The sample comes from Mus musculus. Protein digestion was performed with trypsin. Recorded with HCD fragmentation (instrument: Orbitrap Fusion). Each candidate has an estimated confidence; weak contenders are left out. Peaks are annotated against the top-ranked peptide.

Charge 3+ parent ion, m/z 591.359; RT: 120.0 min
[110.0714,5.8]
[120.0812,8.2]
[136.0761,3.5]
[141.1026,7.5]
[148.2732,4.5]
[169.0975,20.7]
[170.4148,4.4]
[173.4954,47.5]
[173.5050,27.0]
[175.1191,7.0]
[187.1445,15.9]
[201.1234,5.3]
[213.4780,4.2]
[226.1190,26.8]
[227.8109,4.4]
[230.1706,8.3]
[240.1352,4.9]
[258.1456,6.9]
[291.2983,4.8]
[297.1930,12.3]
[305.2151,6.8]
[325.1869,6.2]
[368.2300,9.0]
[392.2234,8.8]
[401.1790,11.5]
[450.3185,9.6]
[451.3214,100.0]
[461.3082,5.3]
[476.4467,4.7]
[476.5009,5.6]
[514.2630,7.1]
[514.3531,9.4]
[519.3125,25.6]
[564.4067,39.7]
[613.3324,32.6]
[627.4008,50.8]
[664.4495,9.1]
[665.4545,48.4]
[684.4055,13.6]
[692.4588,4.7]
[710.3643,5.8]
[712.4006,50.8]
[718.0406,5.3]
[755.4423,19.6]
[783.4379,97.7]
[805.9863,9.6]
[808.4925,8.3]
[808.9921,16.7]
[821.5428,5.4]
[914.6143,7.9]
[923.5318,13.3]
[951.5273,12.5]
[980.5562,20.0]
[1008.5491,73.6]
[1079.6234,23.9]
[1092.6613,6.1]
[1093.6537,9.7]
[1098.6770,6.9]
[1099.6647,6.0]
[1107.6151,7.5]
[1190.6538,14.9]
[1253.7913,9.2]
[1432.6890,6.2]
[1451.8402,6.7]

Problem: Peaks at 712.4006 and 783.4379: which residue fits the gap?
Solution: Gap 71.0373: alanine (A), residue mass 71.0371.

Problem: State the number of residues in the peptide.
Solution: Residue count: 14.

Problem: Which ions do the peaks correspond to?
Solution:
m/z 141.1026: AP-CO internal
m/z 169.0975: AP internal
m/z 201.1234: VT internal
m/z 226.1190: PAG internal
m/z 240.1352: APA internal
m/z 258.1456: GVT internal
m/z 305.2151: intact tag
m/z 325.1869: PAGV internal
m/z 392.2234: b7²⁺
m/z 401.1790: b3
m/z 451.3214: y1
m/z 514.2630: b4
m/z 564.4067: y2
m/z 613.3324: b5
m/z 665.4545: y3
m/z 684.4055: a6
m/z 712.4006: b6
m/z 755.4423: a7
m/z 783.4379: b7
m/z 808.4925: y13²⁺
m/z 821.5428: y5
m/z 923.5318: a9
m/z 951.5273: b9
m/z 980.5562: a10
m/z 1008.5491: b10
m/z 1079.6234: a11
m/z 1107.6151: b11
m/z 1190.6538: b12-H2O

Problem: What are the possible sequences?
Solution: REDLVVAPAGVTLK(tmtpro) (99%)

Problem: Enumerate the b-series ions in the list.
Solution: b3, b4, b5, b6, b7, b9, b10 and b11.

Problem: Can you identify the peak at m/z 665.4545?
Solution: m/z: 665.4545 | Ion: y3 | Description: the last 3 residues (TLK), charge 1+

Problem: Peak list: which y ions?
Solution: y1, y2, y3, y5 and y13.

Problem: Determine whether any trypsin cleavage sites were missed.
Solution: Total missed: 1 (after R1).